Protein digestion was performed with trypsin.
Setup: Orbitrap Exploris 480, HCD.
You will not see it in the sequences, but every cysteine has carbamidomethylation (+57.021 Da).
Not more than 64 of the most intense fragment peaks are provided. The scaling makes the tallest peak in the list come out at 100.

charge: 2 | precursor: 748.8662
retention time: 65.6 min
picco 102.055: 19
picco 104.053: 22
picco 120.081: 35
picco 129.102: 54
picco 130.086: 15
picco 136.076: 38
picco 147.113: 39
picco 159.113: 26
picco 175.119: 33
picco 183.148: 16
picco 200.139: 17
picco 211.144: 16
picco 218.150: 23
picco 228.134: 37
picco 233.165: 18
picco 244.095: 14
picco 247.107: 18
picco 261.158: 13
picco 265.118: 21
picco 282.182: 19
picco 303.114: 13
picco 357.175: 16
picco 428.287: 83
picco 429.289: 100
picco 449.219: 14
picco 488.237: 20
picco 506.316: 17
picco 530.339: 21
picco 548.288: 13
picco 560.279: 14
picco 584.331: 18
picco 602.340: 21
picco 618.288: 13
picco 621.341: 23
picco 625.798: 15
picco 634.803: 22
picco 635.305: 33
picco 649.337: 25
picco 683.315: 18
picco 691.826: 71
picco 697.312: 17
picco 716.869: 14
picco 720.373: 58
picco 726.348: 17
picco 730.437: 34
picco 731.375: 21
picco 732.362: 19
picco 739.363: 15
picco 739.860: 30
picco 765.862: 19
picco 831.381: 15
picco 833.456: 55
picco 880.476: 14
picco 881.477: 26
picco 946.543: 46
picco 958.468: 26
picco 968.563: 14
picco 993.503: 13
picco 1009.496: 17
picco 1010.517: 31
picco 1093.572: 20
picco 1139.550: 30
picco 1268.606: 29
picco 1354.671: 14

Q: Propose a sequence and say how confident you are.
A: {"MGNTM[Oxidation]LLATVCAAK": "99%"}

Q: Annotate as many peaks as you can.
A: 104.053 [imm(M)], 129.102 [y1-18], 130.086 [y1-17], 147.113 [y1], 200.139 [y2-18], 218.150 [y2], 303.114 [b3], 449.219 [y4], 548.288 [y5], 649.337 [y6], 716.869 [prec-64^2], 720.373 [y7], 739.860 [prec-18^2], 831.381 [b8-17], 833.456 [y8], 946.543 [y9], 1093.572 [y10]

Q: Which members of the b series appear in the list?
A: b3.